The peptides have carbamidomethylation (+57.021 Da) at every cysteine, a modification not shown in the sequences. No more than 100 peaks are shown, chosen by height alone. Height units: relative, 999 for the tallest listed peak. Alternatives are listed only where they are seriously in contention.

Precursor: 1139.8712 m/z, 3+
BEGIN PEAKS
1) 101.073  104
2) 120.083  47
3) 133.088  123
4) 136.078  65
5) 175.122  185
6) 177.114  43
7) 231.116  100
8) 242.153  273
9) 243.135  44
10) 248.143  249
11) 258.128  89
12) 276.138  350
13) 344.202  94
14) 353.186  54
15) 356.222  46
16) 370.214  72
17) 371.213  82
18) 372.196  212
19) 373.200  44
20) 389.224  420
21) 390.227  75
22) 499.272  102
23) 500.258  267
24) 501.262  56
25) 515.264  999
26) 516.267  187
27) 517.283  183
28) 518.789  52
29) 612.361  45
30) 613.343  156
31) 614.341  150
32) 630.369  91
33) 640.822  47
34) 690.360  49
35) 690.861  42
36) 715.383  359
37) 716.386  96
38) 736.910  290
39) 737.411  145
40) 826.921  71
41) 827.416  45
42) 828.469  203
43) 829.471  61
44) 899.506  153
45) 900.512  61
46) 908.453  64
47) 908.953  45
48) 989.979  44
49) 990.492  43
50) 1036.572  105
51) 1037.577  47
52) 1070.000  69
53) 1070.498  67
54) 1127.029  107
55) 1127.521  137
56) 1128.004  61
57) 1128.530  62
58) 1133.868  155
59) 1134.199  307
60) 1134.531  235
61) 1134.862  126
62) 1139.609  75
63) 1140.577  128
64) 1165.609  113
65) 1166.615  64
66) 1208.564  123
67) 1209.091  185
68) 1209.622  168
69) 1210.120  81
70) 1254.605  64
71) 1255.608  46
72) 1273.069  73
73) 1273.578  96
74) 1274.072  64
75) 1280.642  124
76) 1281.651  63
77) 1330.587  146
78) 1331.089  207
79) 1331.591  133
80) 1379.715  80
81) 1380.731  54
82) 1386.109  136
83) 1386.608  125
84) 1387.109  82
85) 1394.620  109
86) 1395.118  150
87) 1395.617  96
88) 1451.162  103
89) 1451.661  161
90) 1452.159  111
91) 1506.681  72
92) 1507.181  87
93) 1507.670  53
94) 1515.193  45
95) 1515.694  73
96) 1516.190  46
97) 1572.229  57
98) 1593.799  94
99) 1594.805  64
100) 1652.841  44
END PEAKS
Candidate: QFIQLQDEYNCYYCIVDEHAITVPQDR (0.99)
Modifications: only the fixed ones
Molecular formula: C150H221N39O49S2
Calculated monoisotopic mass: 3416.5442 Da
Backbone bonds with an ion: 21 of 26
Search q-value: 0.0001
Order not shown by the fragments: Q1-F2, C14-I15, T22-V23, P24-D26
Fragment annotation: 101.07 a1, 120.08 imm. F, 136.08 imm. Y, 175.12 y1, 242.15 int IQ, 248.14 a2, 258.13 b2-H2O, 276.14 b2, 370.21 int QLQ, 371.21 b3-H2O, 372.20 b3-NH3, 373.20 b3-NH3 isotope, 389.22 b3, 390.23 b3 isotope, 499.27 b4-H2O, 500.26 b4-NH3, 501.26 b4-NH3 isotope, 515.26 y4, 516.27 y4 isotope, 517.28 b4, 518.79 y9 2+, 612.36 b5-H2O, 613.34 b5-NH3, 630.37 b5, 640.82 y11 2+, 690.36 y12 2+, 690.86 y12 2+ isotope, 715.38 y6, 716.39 y6 isotope, 826.92 y14 2+, 827.42 y14 2+ isotope, 828.47 y7, 829.47 y7 isotope, 899.51 y8, 900.51 y8 isotope, 908.45 y15 2+, 908.95 y15 2+ isotope, 989.98 y16 2+, 1036.57 y9, 1037.58 y9 isotope, 1070.00 y17 2+, 1070.50 y17 2+ isotope, 1127.03 y18 2+, 1127.52 y18 2+ isotope, 1133.87 prec-H2O 3+, 1134.20 prec-H2O 3+ isotope, 1134.53 prec-H2O 3+ 2nd isotope, 1134.86 prec-H2O 3+ 3rd isotope, 1165.61 y10, 1166.62 y10 isotope, 1208.56 y19 2+, 1273.07 y20 2+, 1273.58 y20 2+ isotope, 1274.07 y20 2+ 2nd isotope, 1280.64 y11, 1281.65 y11 isotope, 1330.59 y21 2+, 1331.09 y21 2+ isotope, 1331.59 y21 2+ 2nd isotope, 1379.72 y12, 1386.11 y22-NH3 2+, 1386.61 y22-NH3 2+ isotope, 1387.11 y22-NH3 2+ 2nd isotope, 1394.62 y22 2+, 1395.12 y22 2+ isotope, 1395.62 y22 2+ 2nd isotope, 1451.16 y23 2+, 1451.66 y23 2+ isotope, 1452.16 y23 2+ 2nd isotope, 1506.68 y24-NH3 2+, 1507.18 y24-NH3 2+ isotope, 1507.67 y24-NH3 2+ 2nd isotope, 1515.19 y24 2+, 1515.69 y24 2+ isotope, 1516.19 y24 2+ 2nd isotope, 1652.84 y14

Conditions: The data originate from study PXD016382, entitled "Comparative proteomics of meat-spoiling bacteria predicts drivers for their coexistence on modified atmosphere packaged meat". Sample details: material: bacterial cells; medium: meat simulation medium; time: exponential growth phase. Protease: trypsin. Instrument = Q Exactive HF-X; fragmentation = HCD.